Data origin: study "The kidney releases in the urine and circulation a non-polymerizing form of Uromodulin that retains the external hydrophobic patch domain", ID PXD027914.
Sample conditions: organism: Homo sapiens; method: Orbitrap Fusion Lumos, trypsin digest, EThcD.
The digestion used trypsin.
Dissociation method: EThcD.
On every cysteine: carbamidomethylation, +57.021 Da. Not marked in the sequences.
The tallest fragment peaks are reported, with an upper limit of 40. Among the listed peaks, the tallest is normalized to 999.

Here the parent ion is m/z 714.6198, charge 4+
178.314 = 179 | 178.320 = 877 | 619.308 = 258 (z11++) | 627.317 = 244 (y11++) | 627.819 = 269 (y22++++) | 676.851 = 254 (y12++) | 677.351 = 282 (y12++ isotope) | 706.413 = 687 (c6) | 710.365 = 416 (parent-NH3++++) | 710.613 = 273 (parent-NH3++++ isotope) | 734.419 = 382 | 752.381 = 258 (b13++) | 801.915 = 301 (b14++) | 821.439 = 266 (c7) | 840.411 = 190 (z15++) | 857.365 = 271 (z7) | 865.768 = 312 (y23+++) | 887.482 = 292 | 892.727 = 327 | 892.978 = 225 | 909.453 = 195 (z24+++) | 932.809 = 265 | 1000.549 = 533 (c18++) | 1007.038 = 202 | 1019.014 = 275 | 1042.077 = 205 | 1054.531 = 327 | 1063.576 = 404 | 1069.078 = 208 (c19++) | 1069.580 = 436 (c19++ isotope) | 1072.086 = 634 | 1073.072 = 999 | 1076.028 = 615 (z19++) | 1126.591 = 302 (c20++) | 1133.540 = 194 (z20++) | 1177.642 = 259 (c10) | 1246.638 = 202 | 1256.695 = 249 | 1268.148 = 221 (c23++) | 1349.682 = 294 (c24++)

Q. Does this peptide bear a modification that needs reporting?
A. Negative.

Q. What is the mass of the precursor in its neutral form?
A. Result 2854.450 Da; calc: (m/z − 1.00728) × 4.

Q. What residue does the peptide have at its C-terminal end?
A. Arginine [R].

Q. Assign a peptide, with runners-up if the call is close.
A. LFSILDDDLKDDLVVPAIHDEPGYR
Confidence: 0.99
Lower-ranked matches: n/a